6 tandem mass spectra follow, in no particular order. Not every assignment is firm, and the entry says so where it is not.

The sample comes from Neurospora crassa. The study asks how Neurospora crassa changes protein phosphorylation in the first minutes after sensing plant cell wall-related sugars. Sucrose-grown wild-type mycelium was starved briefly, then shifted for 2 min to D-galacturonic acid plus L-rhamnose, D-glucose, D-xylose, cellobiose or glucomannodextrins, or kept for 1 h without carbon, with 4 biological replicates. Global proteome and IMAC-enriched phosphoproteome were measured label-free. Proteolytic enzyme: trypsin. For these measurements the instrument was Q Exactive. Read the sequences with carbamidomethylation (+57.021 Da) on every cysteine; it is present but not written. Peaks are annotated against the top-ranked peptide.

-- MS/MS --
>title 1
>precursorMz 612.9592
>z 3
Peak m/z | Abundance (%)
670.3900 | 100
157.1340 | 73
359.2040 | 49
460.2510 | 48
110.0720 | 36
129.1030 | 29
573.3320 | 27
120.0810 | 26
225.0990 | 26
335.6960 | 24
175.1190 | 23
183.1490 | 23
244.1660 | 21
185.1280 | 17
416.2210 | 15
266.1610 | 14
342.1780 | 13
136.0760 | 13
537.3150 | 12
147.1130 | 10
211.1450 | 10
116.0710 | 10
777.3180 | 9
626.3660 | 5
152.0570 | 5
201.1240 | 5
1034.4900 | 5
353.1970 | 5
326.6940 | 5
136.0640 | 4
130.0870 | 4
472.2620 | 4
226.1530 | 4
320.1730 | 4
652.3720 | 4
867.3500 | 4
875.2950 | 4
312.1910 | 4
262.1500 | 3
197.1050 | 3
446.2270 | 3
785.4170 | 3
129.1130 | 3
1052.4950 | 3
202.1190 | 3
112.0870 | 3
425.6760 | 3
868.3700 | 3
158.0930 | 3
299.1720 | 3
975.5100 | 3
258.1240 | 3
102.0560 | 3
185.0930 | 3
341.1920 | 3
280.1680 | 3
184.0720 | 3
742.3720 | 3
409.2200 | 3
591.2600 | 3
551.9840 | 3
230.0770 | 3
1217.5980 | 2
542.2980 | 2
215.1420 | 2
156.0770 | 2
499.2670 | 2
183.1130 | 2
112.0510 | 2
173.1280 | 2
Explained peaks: 175.1190 [y1 +R], 262.1500 [y2 +S], 359.2040 [y3 +P], 460.2510 [y4 +T], 573.3320 [y5 +L], 670.3900 [y6 +P], 335.6960 [y6 2+], 785.4170 [y7 +D], 185.1280 [b2 +AL], 409.2200 [b4 +SH], 537.3150 [b5 +K], 158.0930 [y1-NH3], 341.1920 [y3-H2O], 342.1780 [y3-NH3], 652.3720 [y6-H2O], 326.6940 [y6-H2O 2+], 157.1340 [a2], 244.1660 [a3], 173.1280 [internal LS-CO], 183.1130 [internal LS-H2O], 183.1490 [internal PL-CO], 185.0930 [internal PS], 197.1050 [internal SH-CO], 201.1240 [internal LS], 211.1450 [internal PL], 225.0990 [internal SH], 230.0770 [internal ND], 266.1610 [internal HK], 312.1910 [internal PLT], 110.0720 [imm(H)], 112.0870 [imm(R-NH3)], 120.0810 [imm(F)], 129.1130 [imm(R)]
Proposed sequence: ALSHKSS(+79.97)FNDPLTPSR, uncertain; ALSHKS(+79.97)SFNDPLTPSR, uncertain
Measured neutral mass: 1835.856 Da

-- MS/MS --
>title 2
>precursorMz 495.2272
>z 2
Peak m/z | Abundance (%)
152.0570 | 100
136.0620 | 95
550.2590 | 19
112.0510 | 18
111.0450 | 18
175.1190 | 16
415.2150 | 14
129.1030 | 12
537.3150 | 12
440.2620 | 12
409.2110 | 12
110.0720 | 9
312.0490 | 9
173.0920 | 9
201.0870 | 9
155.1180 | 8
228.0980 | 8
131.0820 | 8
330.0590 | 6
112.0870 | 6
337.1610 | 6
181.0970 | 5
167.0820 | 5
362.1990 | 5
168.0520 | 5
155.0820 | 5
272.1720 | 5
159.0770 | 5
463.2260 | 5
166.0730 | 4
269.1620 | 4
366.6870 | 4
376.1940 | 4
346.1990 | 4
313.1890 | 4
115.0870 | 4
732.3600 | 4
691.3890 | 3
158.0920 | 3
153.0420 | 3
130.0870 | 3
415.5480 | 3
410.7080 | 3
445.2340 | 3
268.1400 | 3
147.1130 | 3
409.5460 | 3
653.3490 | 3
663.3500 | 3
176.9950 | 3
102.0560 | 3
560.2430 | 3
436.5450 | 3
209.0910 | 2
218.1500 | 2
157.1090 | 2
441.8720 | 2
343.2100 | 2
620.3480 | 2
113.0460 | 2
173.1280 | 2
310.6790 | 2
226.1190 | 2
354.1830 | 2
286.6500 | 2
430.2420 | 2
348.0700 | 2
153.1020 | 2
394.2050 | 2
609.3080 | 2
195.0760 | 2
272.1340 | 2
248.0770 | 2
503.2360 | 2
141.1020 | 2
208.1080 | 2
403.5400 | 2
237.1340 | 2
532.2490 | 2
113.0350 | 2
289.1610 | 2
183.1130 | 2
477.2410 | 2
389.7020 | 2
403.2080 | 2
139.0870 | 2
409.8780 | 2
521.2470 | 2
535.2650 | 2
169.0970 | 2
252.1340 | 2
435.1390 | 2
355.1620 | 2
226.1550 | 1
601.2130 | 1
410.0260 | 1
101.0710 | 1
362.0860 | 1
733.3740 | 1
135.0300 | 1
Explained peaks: 175.1190 [y1 +R], 343.2100 [y3 +PA], 440.2620 [y4 +P], 537.3150 [y5 +P], 269.1620 [y5 2+], 201.0870 [b2 +AE], 157.1090 [y1-H2O], 158.0920 [y1-NH3], 620.3480 [y6-H3PO4], 310.6790 [y6-H3PO4 2+], 691.3890 [y7-H3PO4], 346.1990 [y7-H3PO4 2+], 355.1620 [b4-H3PO4], 173.0920 [a2], 102.0560 [imm(E)], 112.0870 [imm(R-NH3)]
Proposed sequence: AEAT(+79.97)PPPAR, probable
Modified residues: phosphorylation on T4
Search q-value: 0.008
Measured neutral mass: 988.440 Da

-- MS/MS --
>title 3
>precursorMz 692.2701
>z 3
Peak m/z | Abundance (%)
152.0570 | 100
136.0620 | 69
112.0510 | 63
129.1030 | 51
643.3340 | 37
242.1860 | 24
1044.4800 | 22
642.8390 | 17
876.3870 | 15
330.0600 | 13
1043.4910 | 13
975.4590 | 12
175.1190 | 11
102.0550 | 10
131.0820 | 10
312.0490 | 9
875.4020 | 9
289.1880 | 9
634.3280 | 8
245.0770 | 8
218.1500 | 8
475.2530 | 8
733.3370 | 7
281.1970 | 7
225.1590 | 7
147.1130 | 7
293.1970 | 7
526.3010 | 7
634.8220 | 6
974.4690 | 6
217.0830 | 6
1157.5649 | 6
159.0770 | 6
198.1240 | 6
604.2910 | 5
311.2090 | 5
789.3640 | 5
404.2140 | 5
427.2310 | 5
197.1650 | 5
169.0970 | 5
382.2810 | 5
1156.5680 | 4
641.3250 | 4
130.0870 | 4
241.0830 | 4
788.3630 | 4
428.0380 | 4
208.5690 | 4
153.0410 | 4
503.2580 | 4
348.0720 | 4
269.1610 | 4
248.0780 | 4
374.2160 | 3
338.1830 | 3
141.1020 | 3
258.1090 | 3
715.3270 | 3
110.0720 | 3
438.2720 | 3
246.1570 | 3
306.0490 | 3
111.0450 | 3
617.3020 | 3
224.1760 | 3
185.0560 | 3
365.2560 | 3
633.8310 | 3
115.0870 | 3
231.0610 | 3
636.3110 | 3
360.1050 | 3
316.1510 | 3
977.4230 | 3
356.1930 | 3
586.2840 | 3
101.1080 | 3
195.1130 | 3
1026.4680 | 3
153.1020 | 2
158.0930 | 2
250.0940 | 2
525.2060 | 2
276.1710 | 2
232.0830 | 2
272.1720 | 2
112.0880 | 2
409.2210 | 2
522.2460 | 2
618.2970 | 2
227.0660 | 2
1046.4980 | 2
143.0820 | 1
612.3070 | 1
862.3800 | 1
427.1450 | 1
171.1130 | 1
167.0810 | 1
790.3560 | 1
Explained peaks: 147.1130 [y1 +K], 218.1500 [y2 +A], 289.1880 [y3 +A], 404.2140 [y4 +D], 475.2530 [y5 +A], 604.2910 [y6 +E], 733.3370 [y7 +E], 862.3800 [y8 +E], 159.0770 [b2 +SA], 525.2060 [b5 +S(+79.97)KA], 129.1030 [y1-H2O], 130.0870 [y1-NH3], 586.2840 [y6-H2O], 715.3270 [y7-H2O], 356.1930 [b4-H3PO4], 427.2310 [b5-H3PO4], 526.3010 [b6-H3PO4], 641.3250 [b7-H3PO4], 131.0820 [a2], 101.1080 [imm(K)], 102.0550 [imm(E)]
Proposed sequence: SAS(+79.97)KAVDEDDDEEEADAAK, favoured; S(+79.97)ASKAVDEDDDEEEADAAK, outside chance
Measured neutral mass: 2073.788 Da

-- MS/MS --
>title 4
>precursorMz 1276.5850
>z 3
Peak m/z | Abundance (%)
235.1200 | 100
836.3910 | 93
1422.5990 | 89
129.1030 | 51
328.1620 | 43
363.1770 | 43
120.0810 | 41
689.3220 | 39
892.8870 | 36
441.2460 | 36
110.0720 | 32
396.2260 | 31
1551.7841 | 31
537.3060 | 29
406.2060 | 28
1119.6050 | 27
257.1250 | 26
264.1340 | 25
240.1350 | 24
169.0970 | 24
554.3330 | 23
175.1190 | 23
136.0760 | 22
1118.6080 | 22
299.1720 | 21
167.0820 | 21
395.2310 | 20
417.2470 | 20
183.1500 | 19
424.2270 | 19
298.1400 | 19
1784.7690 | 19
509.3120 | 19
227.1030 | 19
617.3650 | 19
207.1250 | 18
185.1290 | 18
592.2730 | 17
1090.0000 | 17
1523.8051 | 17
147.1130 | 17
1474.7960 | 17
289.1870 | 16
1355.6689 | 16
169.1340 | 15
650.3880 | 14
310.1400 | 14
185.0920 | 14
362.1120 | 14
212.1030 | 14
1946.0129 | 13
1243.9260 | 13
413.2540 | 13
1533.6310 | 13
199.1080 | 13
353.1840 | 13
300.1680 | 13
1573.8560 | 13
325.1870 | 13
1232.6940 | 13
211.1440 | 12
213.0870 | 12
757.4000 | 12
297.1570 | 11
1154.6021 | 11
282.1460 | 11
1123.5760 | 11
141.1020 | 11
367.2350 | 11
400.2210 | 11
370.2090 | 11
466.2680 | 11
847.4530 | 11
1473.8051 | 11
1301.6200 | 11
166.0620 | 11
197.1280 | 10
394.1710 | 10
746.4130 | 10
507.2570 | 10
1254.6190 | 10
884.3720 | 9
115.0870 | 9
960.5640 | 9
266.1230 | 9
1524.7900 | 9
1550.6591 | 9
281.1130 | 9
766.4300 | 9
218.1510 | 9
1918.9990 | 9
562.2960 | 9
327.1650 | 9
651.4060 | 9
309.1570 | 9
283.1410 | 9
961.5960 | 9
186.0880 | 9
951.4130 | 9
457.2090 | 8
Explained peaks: 175.1190 [y1 +R], 406.2060 [y4 +GSS], 592.2730 [y6 +GE], 689.3220 [y7 +P], 836.3910 [y8 +F], 951.4130 [y9 +D], 1422.5990 [y13], 1550.6591 [y14 +Q], 1784.7690 [y16 +PH], 892.8870 [y16 2+], 1090.0000 [y20 2+], 1533.6310 [y14-NH3], 884.3720 [y16-NH3 2+], 297.1570 [b3-H3PO4], 396.2260 [b4-H3PO4], 1123.5760 [b10-H3PO4], 562.2960 [b10-H3PO4 2+], 1254.6190 [b11-H3PO4], 1355.6689 [b12-H3PO4], 1551.7841 [b14-H3PO4], 1946.0129 [b18-H3PO4], 1154.6021 [b21-H3PO4 2+], 1243.9260 [precursor-H3PO4 3+], 264.1340 [internal PSP-H2O], 282.1460 [internal PSP], 363.1770 [internal PHQ], 395.2310 [internal TPVP], 110.0720 [imm(H)], 120.0810 [imm(F)]
Proposed sequence: S(+79.97)LNVVRDEVEMTPVPSPLPHQPNEMDFPGEGSSR, secure
Modified residues: phosphorylation on S1
Measured neutral mass: 3826.733 Da

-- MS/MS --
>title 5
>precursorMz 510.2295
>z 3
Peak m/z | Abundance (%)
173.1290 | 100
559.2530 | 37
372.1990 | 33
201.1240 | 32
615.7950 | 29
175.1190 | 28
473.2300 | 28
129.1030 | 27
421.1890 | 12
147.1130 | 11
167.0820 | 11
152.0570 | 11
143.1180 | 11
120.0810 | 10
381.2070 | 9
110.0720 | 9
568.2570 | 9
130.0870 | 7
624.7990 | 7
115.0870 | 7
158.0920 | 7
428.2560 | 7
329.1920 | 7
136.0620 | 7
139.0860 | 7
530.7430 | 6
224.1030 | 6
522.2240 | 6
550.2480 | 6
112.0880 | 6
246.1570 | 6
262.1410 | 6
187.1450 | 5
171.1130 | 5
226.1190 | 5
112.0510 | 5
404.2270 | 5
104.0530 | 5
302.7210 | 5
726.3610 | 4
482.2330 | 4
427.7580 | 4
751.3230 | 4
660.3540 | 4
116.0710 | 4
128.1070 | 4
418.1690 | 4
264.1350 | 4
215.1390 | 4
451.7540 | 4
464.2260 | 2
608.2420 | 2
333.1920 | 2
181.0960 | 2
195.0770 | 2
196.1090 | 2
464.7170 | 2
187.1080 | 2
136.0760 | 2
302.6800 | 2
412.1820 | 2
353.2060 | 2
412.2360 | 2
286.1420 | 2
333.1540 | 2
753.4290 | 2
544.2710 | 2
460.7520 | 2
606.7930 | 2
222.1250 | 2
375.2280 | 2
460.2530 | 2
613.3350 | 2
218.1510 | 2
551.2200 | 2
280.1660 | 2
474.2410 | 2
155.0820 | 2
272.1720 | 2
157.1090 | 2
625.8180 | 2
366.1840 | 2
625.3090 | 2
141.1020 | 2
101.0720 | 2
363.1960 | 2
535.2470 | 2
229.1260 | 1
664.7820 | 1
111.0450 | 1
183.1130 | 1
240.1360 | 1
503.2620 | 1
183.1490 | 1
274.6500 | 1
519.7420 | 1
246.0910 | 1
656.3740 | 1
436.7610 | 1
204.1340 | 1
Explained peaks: 175.1190 [y1 +R], 246.1570 [y2 +A], 333.1920 [y3 +S], 404.2270 [y4 +A], 421.1890 [y8 2+], 522.2240 [y10 2+ +SD], 608.2420 [y12 2+ +GD], 664.7820 [y13 2+ +I], 201.1240 [b2 +SL], 157.1090 [y1-H2O], 158.0920 [y1-NH3], 229.1260 [y2-NH3], 372.1990 [y8-H3PO4 2+], 412.1820 [y8-H2O 2+], 473.2300 [y10-H3PO4 2+], 530.7430 [y11-H3PO4 2+], 559.2530 [y12-H3PO4 2+], 615.7950 [y13-H3PO4 2+], 183.1130 [b2-H2O], 173.1290 [a2], 143.1180 [internal IG-CO], 171.1130 [internal IG], 286.1420 [internal IGD], 112.0880 [imm(R-NH3)]
Proposed sequence: SLIGDSDGGRS(+79.97)ASAR, probable
Modified residues: phosphorylation on S11
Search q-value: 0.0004
Measured neutral mass: 1527.667 Da

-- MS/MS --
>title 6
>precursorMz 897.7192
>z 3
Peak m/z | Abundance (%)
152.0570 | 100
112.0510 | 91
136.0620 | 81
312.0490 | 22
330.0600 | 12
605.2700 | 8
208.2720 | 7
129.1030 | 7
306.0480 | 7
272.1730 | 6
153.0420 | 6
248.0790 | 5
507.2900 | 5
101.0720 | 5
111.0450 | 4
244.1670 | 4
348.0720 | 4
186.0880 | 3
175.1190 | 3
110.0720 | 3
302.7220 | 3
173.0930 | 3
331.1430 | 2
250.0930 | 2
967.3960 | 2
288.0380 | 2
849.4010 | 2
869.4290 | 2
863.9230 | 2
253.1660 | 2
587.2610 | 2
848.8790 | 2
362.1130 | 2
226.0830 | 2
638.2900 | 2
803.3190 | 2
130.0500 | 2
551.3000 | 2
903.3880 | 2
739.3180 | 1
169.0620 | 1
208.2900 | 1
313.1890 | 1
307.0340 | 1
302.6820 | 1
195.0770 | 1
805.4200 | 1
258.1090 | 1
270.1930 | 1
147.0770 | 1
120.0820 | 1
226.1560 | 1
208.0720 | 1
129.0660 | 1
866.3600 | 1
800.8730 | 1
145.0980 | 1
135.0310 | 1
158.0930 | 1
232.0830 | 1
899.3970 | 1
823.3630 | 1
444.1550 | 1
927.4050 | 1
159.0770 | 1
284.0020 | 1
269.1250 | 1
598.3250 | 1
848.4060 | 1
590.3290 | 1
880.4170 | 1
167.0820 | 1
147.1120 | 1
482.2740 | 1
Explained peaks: 147.1120 [y1 +K], 244.1670 [y2 +P], 605.2700 [y5 +PPS(+79.97)], 866.3600 [y7 +NM(+15.99)], 967.3960 [y8 +T], 331.1430 [b3 +AMQ], 803.3190 [b9], 129.1030 [y1-H2O], 226.1560 [y2-H2O], 313.1890 [y3-H3PO4], 507.2900 [y5-H3PO4], 587.2610 [y5-H2O], 869.4290 [y8-H3PO4], 739.3180 [b9-CH4SO], 101.0720 [imm(Q)]
Proposed sequence: AMQM(+15.99)GGPGGPPGGGSGQGQVTNM(+15.99)PPS(+79.97)PK, favoured; AM(+15.99)QMGGPGGPPGGGSGQGQVTNM(+15.99)PPS(+79.97)PK, outside chance
Measured neutral mass: 2690.136 Da